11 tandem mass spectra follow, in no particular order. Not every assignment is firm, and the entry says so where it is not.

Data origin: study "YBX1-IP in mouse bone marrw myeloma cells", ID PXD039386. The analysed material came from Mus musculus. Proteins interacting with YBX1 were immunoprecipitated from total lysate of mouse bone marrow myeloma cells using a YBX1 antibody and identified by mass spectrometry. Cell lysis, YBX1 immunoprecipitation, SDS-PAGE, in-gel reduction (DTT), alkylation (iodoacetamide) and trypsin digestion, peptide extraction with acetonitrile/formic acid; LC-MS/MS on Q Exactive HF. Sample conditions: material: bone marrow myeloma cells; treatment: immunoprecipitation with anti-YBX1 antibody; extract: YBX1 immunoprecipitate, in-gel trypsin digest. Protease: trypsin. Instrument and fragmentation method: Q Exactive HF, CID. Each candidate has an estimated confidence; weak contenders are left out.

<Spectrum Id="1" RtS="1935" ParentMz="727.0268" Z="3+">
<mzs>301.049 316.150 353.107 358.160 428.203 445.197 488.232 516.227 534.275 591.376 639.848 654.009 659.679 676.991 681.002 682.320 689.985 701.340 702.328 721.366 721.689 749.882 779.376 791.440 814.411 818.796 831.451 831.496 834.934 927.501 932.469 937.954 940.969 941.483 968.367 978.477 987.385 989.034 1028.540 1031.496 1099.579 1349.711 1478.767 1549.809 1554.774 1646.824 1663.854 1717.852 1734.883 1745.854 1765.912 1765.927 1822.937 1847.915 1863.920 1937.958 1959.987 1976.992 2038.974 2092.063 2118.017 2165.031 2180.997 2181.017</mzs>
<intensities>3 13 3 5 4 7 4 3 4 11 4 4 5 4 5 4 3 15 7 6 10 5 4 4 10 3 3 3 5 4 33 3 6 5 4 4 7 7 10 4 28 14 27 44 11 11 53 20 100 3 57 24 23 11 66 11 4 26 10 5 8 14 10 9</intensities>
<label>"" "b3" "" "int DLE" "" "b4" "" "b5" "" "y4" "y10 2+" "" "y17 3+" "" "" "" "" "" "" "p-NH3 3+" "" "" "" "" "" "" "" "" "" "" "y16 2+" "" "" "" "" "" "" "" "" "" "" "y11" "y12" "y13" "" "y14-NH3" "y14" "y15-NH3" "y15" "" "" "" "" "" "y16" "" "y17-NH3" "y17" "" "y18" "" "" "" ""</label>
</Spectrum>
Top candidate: SDLEANAEALTQETDFLRR
Assignment confidence: 0.99
Alternatives: none in contention
Matched intensity: 54%
Precursor neutral mass: 2178.059 Da

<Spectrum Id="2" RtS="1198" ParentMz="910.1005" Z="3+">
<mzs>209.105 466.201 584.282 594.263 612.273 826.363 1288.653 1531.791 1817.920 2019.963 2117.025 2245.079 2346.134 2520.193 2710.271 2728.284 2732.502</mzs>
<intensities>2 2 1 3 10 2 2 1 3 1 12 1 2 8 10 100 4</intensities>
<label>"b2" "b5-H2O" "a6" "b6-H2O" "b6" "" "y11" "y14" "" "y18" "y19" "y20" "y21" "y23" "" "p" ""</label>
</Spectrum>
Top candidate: AHSSTQPPEFDSGVETFSVHTDKPK
Assignment confidence: 0.90
Alternatives: none in contention
Matched intensity: 88%
Precursor neutral mass: 2727.280 Da

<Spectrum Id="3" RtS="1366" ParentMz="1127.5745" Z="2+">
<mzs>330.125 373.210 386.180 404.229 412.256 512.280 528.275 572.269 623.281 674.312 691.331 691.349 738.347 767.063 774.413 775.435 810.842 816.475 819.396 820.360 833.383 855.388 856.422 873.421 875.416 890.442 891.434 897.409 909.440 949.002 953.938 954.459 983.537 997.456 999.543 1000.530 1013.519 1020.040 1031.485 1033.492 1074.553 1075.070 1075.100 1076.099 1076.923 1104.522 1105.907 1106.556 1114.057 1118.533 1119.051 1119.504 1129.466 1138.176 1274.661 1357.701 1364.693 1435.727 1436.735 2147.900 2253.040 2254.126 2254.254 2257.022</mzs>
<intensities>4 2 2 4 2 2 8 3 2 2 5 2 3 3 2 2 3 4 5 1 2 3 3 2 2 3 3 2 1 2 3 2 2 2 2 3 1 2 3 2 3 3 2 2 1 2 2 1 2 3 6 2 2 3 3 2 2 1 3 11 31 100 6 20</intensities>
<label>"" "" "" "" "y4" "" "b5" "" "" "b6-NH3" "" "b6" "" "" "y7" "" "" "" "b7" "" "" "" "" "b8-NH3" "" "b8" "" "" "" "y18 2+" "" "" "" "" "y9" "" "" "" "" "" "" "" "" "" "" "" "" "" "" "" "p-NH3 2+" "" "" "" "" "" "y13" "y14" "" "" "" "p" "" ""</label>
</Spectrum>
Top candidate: TQQGLYQAPGPNPQFQSPPAK
Assignment confidence: 0.90
Alternatives: none in contention
Matched intensity: 44%
Precursor neutral mass: 2253.134 Da

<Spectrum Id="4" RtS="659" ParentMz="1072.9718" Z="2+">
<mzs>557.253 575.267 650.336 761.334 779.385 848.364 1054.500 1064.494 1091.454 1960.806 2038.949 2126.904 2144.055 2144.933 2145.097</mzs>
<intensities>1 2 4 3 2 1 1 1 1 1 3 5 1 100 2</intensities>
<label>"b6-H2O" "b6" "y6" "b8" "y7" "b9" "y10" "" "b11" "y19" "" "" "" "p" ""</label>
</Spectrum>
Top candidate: LASSDTGESDQSSTETDSTVK
Assignment confidence: 0.90
Alternatives: none in contention
Matched intensity: 90%
Precursor neutral mass: 2143.929 Da

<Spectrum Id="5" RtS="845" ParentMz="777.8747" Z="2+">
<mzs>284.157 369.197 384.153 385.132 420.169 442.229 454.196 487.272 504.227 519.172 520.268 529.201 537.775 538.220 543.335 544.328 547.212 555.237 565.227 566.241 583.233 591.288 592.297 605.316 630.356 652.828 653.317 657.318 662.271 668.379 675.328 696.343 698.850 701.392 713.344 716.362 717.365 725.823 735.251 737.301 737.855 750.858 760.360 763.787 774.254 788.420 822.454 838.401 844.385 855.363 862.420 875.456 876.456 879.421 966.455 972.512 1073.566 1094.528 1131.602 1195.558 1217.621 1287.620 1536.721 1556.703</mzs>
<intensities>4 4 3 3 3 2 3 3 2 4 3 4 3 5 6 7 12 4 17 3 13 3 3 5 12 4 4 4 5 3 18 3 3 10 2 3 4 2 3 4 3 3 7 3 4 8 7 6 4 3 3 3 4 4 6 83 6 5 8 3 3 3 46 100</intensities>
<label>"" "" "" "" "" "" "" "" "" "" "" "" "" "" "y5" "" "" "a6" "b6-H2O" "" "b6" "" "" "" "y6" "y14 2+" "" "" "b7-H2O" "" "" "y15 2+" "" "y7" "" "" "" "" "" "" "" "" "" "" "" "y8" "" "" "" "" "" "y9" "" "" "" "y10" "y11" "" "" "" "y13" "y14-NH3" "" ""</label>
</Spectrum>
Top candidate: YSSSGTPSSASPALSR
Assignment confidence: 0.99
Alternatives: none in contention
Matched intensity: 34%
Precursor neutral mass: 1553.735 Da

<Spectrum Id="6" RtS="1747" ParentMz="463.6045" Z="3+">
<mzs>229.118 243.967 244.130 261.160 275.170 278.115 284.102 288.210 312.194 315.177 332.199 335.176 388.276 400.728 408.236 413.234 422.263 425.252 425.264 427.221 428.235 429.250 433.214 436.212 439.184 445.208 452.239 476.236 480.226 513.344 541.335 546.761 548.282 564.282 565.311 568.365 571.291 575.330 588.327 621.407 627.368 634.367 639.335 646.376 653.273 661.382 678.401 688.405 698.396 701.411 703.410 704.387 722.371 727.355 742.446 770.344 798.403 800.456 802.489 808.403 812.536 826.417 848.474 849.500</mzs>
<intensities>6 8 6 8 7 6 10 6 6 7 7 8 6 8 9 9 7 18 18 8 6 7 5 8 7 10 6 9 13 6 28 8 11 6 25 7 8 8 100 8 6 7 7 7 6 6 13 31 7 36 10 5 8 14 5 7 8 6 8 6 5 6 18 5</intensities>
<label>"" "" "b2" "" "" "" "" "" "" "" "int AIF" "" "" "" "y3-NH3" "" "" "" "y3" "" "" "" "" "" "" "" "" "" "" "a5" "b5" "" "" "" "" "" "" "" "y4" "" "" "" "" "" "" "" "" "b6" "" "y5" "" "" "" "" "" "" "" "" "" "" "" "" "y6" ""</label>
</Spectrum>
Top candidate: KDLAIFLYHLR
Assignment confidence: 0.99
Alternatives: none in contention
Matched intensity: 37%
Precursor neutral mass: 1387.792 Da

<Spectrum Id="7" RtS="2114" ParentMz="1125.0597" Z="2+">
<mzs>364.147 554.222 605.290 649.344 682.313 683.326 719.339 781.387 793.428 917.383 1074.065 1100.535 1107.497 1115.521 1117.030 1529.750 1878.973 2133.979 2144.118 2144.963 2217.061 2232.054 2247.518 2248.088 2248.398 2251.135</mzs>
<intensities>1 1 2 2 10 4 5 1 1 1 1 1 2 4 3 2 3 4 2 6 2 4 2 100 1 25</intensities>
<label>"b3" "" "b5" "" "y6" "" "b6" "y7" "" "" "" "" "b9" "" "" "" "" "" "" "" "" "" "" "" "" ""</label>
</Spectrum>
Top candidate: DTFLQNPQYIFTVPEDGHK
Assignment confidence: 0.90
Alternatives: none in contention
Matched intensity: 11%
Precursor neutral mass: 2248.105 Da

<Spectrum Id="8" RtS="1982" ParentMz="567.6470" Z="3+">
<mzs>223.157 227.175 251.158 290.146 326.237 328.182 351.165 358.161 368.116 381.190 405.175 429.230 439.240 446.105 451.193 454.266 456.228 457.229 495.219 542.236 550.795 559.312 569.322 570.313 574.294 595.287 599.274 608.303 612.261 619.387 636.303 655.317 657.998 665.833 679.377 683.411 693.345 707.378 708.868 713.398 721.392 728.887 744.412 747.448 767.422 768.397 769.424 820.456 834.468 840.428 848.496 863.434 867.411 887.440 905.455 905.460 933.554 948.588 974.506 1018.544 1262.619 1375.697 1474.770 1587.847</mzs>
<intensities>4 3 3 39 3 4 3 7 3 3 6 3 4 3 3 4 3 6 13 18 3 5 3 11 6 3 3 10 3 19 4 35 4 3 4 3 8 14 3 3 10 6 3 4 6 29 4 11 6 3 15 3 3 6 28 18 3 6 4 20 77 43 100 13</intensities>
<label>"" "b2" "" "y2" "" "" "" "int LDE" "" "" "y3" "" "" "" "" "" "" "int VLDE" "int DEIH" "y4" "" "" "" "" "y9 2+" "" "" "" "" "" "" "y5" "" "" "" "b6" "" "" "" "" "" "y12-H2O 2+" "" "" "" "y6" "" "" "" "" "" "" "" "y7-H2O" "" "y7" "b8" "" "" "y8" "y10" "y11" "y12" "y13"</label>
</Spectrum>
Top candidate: LIVLDEIHLLHDDR
Assignment confidence: 0.99
Alternatives: none in contention
Matched intensity: 64%
Precursor neutral mass: 1699.919 Da

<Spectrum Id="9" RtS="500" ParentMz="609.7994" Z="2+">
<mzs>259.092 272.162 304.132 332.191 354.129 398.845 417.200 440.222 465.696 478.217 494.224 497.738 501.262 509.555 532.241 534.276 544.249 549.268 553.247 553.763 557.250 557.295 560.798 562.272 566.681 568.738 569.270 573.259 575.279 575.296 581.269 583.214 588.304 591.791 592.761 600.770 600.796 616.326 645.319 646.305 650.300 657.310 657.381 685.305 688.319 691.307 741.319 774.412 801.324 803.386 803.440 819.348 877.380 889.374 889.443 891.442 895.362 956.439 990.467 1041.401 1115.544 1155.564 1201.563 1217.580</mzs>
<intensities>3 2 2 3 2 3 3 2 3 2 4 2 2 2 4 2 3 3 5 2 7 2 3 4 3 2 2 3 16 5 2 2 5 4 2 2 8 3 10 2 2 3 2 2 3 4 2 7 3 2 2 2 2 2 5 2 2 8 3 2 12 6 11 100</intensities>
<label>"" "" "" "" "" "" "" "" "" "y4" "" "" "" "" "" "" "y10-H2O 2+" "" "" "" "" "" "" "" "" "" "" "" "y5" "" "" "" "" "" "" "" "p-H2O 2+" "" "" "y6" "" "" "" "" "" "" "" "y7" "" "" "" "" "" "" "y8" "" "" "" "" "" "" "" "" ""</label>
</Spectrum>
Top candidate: LSEDKAPTDSR
Assignment confidence: 0.90
Alternatives: none in contention
Matched intensity: 13%
Precursor neutral mass: 1217.584 Da

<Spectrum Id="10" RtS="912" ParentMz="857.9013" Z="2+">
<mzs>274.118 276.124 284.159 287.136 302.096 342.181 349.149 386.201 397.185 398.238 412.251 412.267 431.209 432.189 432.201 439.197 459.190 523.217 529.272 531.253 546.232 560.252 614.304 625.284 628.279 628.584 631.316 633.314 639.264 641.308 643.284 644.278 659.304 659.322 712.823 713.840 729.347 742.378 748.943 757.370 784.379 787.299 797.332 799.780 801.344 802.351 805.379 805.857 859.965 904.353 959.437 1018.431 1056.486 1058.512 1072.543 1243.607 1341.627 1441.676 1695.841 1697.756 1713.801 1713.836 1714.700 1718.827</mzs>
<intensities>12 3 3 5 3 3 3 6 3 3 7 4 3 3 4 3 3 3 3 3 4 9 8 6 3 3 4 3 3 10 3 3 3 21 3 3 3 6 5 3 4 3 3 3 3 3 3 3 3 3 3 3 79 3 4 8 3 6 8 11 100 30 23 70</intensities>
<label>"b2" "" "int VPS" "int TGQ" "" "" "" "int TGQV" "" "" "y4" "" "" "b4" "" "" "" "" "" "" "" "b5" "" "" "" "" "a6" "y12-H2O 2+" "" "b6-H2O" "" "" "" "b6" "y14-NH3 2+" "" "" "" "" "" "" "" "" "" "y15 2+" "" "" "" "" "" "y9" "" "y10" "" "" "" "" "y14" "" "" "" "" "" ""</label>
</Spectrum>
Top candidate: IC[Carbamidomethyl]TGQVPSSEDEPAPK
Assignment confidence: 0.90
Alternatives: none in contention
Matched intensity: 31%
Precursor neutral mass: 1713.788 Da

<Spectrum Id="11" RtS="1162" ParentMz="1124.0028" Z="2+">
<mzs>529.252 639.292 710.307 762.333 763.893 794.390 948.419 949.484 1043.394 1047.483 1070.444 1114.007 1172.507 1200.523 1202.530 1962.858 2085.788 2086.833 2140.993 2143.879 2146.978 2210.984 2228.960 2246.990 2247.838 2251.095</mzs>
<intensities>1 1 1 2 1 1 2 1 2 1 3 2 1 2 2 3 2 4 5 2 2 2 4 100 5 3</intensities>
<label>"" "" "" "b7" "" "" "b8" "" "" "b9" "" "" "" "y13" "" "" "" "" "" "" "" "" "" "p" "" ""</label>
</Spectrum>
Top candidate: WVSSSSQWVSSSSQSGSSGSSR
Assignment confidence: 0.60
Alternatives: something else 0.40
Precursor neutral mass: 2245.991 Da